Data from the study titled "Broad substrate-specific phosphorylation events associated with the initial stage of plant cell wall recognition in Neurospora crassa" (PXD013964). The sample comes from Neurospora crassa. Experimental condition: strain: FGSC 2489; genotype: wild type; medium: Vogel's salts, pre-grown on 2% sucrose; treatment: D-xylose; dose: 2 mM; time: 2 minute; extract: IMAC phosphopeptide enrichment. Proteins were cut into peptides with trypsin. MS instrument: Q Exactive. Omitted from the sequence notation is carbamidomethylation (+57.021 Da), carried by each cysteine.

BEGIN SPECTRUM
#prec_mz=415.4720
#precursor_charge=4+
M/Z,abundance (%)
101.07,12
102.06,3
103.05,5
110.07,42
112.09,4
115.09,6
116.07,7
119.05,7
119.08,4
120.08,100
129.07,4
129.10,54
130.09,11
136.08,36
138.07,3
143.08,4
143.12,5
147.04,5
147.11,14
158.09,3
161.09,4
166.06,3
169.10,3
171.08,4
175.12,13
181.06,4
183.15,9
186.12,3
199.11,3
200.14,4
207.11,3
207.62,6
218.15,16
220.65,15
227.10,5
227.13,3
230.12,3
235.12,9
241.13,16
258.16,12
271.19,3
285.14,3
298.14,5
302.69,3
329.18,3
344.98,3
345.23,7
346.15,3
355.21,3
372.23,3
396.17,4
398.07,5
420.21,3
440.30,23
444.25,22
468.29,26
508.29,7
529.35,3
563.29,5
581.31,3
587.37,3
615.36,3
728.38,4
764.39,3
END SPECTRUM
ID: TRPIFSTQFHPEAK, 0.99
Modifications: none; Chemical formula: C76H115N21O21; Error: +0.8 ppm; Intensity explained: 67%; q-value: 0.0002; Protein: Carbamoyl phosphate synthase arginine-specific small chain (arg-2, P22572); Protein positions: 384-397
Annotation:
- imm(F), 120.08
- y_1-H2O, 129.10
- imm(H), 110.07
- b_4, 468.29
- a_4, 440.30
- y_4, 444.25
- y_2, 218.15
- b_2-NH3, 241.13
- y_1, 147.11
- b_2, 258.16
- imm(Q), 101.07
- y_1-NH3, 130.09
- internal-HP, 235.12
- internal-PEA, 298.14
- internal-PE, 227.10
- y_5-H2O, 563.29
- imm(R-NH3), 112.09
- y_2-H2O, 200.14
- y_6, 728.38
- internal-FH, 285.14
- y_3-H2O, 329.18
- internal-TQ, 230.12
- imm(E), 102.06
- internal-PE-CO, 199.11
- a_5, 587.37
- b_3, 355.21
- b_5, 615.36
- y_5, 581.31
- y_7-NH3++, 420.21